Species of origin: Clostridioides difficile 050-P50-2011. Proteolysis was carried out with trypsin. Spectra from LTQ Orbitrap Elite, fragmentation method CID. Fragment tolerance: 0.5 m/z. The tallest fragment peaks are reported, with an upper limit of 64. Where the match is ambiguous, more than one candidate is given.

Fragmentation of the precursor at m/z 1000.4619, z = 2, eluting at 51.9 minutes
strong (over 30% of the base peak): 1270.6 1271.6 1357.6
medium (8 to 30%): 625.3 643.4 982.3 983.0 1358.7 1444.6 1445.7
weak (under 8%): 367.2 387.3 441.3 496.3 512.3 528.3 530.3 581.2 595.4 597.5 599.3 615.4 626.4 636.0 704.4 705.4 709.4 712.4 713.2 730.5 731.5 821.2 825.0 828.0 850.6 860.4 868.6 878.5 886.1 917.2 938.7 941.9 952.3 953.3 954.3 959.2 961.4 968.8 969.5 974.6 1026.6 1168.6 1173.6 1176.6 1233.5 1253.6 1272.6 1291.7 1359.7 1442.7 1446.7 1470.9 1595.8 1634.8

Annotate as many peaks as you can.
ion	m/z
y(3)+	367.2
b(4)-H2O+	441.3
y(4)+	496.3
b(5)-H2O+	512.3
b(5)+	530.3
y(5)+	595.4
a(6)+	615.4
b(6)-H2O+	625.3
b(6)-H2O+ isotope	626.4
y(11)++	636.0
b(6)+	643.4
y(6)+	709.4
b(7)-H2O+	712.4
b(7)-H2O+ isotope	713.2
b(7)+	730.5
b(9)+	974.6
y(9)+	1026.6
y(10)+	1173.6
b(11)+	1176.6
y(11)-NH3+	1253.6
y(11)+	1270.6
y(11)+ isotope	1271.6
b(12)+	1291.7
y(12)+	1357.6
y(12)+ isotope	1358.7

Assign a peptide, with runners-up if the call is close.
ETLDALSPM[Oxidation]TTDNVEGYK
Confidence: confident

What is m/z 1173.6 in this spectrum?
At m/z 1173.6 the ion is y(10)+, which denotes the last 10 residues (MTTDNVEGYK), charge 1+.

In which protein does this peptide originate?
D-proline reductase (Dithiol) proprotein PrdA (prdA, A0A9P3YR60), residues 67 to 84.

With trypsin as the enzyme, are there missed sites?
No.